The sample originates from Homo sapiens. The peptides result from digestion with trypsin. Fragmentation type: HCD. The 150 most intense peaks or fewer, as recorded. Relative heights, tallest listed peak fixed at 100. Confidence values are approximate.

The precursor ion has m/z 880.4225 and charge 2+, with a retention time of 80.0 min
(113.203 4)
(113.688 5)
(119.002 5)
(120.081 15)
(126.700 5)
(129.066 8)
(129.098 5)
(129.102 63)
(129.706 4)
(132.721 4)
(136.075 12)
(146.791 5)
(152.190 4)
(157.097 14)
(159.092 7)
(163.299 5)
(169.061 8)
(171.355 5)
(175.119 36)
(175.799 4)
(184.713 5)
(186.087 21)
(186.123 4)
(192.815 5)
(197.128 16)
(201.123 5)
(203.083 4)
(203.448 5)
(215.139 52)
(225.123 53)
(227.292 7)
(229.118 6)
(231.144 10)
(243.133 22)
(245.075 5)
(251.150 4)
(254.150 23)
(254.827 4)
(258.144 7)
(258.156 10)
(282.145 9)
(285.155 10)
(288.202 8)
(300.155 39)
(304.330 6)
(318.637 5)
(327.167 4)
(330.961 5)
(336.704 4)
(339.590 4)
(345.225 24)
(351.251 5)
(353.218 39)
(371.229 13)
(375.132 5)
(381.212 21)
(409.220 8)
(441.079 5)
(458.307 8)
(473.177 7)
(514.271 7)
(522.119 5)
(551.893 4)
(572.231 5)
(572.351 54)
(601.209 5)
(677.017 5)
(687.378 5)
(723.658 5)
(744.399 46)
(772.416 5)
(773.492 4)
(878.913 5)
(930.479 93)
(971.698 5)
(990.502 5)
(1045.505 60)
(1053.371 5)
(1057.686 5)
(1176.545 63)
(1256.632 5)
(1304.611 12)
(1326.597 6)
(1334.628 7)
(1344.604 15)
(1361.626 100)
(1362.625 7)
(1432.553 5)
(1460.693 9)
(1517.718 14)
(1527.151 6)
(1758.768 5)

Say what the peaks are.
129.102 (internal GV-28), 157.097 (internal GV), 159.092 (imm(W)), 175.119 (y1), 186.087 (internal GQ), 215.139 (a2), 225.123 (b2-18), 243.133 (b2), 282.145 (b3-18), 285.155 (internal VGQ), 288.202 (y2), 300.155 (b3), 345.225 (y3), 375.132 (internal QMD), 381.212 (b4-18), 458.307 (y4), 473.177 (internal WGN[+0.9840]N), 572.351 (y5), 687.378 (y6), 744.399 (y7), 930.479 (y8), 1045.505 (y9), 1176.545 (y10), 1304.611 (y11), 1344.604 (y12-17), 1361.626 (y12), 1362.625 (y12 isotope), 1460.693 (y13), 1517.718 (y14)

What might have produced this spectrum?
ELGVGQMDWGN[+0.9840]NLGLR
Conf.: 0.95

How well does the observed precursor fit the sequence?
Using the theoretical m/z of 880.4252, one obtains an error of -3.1 ppm.